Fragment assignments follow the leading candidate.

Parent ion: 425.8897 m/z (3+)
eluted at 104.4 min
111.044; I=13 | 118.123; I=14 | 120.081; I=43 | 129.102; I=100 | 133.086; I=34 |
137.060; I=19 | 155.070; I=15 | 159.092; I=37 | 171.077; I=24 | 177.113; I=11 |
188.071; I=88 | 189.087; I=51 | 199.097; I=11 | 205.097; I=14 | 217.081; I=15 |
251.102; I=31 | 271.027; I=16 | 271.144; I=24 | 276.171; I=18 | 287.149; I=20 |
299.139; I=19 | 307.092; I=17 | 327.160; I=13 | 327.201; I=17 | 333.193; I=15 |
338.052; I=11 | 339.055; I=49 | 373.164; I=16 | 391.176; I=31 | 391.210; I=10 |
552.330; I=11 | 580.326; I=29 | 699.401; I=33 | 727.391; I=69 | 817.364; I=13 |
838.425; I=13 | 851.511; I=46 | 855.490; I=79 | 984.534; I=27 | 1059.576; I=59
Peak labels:
mz,ion
205.10,y(1)
333.19,y(2)
1059.58,y(7)
217.08,b(2)
189.09,a(2)
120.08,immonium F
159.09,immonium W
Top candidate: SEFRYLFKW - probable
Mods: none; Elemental formula: C64H86N14O14; Precursor error: +1.9 ppm; Intensity explained: 20%; Stretches of unproven order: S1-E2, F3-F7

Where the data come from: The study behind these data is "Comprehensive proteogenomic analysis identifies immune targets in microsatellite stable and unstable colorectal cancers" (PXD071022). Species sampled: Homo sapiens. Conditions of this sample: material: primary tumor tissue (sigmoid colon); clinical group: colon adenocarcinoma; extract: HLA class I peptides (W6/32 immunoprecipitation). The peptides under study were measured in the absence of a protease digestion step. The data come from Orbitrap Ascend.